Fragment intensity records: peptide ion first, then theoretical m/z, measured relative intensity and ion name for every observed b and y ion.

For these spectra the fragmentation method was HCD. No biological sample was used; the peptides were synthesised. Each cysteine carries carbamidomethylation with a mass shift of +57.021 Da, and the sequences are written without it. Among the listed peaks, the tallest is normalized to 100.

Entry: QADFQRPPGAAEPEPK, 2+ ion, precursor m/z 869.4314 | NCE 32
• 147.113=8 "y1"
• 200.103=3 "b2"
• 244.166=100 "y2"
• 315.130=3 "b3"
• 373.208=1 "y3"
• 462.198=1 "b4"
• 470.261=32 "y4"
• 599.304=2 "y5"
• 634.805=2 "b12++"
• 670.341=2 "y6"
• 712.370=10 "y13++"
• 746.358=11 "b6"
• 747.852=1 "b14++"
• 769.884=3 "y14++"
• 805.402=2 "y15++"
• 843.411=1 "b7"
• 992.505=11 "y10"
• 1068.522=2 "b10"
• 1139.559=5 "b11"
• 1148.606=3 "y11"
• 1268.602=29 "b12"
• 1365.655=1 "b13"
• 1494.697=22 "b14"

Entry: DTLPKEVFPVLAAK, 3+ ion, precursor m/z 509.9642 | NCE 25
• 147.113=2 "y1"
• 217.082=9 "b2"
• 218.150=2 "y2"
• 289.187=3 "y3"
• 299.700=49 "y6++"
• 330.166=1 "b3"
• 373.234=8 "y7++"
• 392.216=2 "b7++"
• 402.271=12 "y4"
• 465.750=2 "b8++"
• 501.340=8 "y5"
• 514.277=1 "b9++"
• 551.337=3 "y10++"
• 598.392=100 "y6"
• 599.863=31 "y11++"
• 656.405=18 "y12++"
• 684.356=13 "b6"
• 745.461=7 "y7"
• 783.425=57 "b7"
• 844.529=1 "y8"
• 930.493=12 "b8"
• 973.572=3 "y9"

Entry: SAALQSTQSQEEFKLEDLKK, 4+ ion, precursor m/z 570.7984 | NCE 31
• 147.113=35 "y1"
• 159.076=73 "b2"
• 230.114=68 "b3"
• 275.208=10 "y2"
• 343.198=25 "b4"
• 388.292=26 "y3"
• 437.274=3 "y7++"
• 471.256=16 "b5"
• 498.600=3 "y12+++"
• 503.319=9 "y4"
• 510.808=12 "y8++"
• 558.288=7 "b6"
• 575.329=9 "y9++"
• 632.361=9 "y5"
• 639.851=22 "y10++"
• 646.665=2 "y16+++"
• 659.336=5 "b7"
• 703.880=12 "y11++"
• 745.445=18 "y6"
• 747.396=100 "y12++"
• 811.425=42 "y13++"
• 861.949=16 "y14++"
• 873.540=7 "y7"
• 905.465=39 "y15++"
• 969.494=6 "y16++"
• 1020.609=7 "y8"
• 1149.651=5 "y9"
• 1278.694=8 "y10"

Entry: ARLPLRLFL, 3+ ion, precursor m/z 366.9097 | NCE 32
• 132.102=14 "y1"
• 228.146=14 "b2"
• 279.170=3 "y2"
• 341.230=22 "b3"
• 354.237=100 "b6++"
• 410.779=16 "b7++"
• 484.314=9 "b8++"
• 548.355=10 "y4"
• 551.366=11 "b5"
• 661.440=4 "y5"
• 758.492=1 "y6"
• 820.552=3 "b7"

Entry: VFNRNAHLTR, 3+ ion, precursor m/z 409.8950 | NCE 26
• 175.119=5 "y1"
• 247.144=2 "b2"
• 263.658=8 "y4++"
• 276.167=7 "y2"
• 299.177=2 "y5++"
• 389.251=23 "y3"
• 420.217=6 "b7++"
• 434.249=2 "y7++"
• 491.270=52 "y8++"
• 526.310=8 "y4"
• 564.805=100 "y9++"
• 631.331=4 "b5"
• 702.368=10 "b6"
• 711.390=2 "y6"